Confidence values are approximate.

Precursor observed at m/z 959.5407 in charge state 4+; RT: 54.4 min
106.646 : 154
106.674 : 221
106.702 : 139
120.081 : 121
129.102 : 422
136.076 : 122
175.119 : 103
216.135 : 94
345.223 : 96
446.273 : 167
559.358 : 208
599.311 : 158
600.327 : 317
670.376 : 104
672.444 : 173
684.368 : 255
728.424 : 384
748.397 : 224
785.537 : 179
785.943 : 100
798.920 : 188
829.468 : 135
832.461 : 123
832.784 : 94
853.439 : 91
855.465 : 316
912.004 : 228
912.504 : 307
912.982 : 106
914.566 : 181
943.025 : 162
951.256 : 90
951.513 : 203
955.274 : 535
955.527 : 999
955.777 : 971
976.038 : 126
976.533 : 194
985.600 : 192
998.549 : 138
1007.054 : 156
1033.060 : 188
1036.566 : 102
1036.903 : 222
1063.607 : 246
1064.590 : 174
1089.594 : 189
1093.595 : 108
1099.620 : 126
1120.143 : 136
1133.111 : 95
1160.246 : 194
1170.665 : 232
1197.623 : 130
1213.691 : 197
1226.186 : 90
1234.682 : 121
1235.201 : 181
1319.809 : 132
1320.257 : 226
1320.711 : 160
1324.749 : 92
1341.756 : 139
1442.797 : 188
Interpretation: RQLAMKPGWEGLQTLLQNISKTQNNAELLLTGLR
Confidence in the match: very likely, 90%
Modifications: none
Chemical formula: C168H284N50O50S
Monoisotopic mass: 3834.0938 Da
Precursor error: +10.4 ppm
Intensity explained: 74%
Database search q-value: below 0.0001
From protein: Transcription termination factor Rho (rho, B2UR37)
Position in protein: 441-474
Taxon: Akkermansia muciniphila
Neutral mass: 3834.134 Da
Stretches of unproven order: R1-M5, P7-E10, G11-L12, G32-L33
Fragment ions: y1 at 175.119 | int(SK) at 216.135 | y3 at 345.223 | y4 at 446.273 | y5 at 559.358 | b10++ at 599.311 | b5 at 600.327 | y6 at 672.444 | b12++ at 684.368 | b6 at 728.424 | b13++ at 748.397 | y7 at 785.537 | y14++ at 785.943 | b14++ at 798.920 | y15++ at 829.468 | b15++ at 855.465 | b16++ at 912.004 | b16++ 13C at 912.504 | y8 at 914.566 | y17++ at 943.025 | precursor-NH3++++ at 955.274 | precursor-NH3++++ 13C at 955.527 | precursor-NH3++++ 13C2 at 955.777 | b17++ at 976.038 | b17++ 13C at 976.533 | y9 at 985.600 | y18-NH3++ at 998.549 | y18++ at 1007.054 | b18++ at 1033.060 | y28+++ at 1036.566 | y28+++ 13C at 1036.903 | y19++ at 1063.607 | b19++ at 1089.594 | y20++ at 1120.143 | b20++ at 1133.111 | y21++ at 1170.665 | b10 at 1197.623 | y11 at 1213.691 | y22-NH3++ at 1226.186 | y22++ at 1234.682 | y12 at 1341.756 | y13 at 1442.797

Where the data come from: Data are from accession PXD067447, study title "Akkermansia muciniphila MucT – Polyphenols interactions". The sample material stems from Akkermansia muciniphila ATCC BAA-835. The sample: strain: MucT (ATCC BAA-835); material: cells; medium: basal medium; treatment: vehicle control; time: 21 h. The sample was digested using trypsin. For these measurements the instrument was Orbitrap Exploris 480 and fragmentation was done by HCD.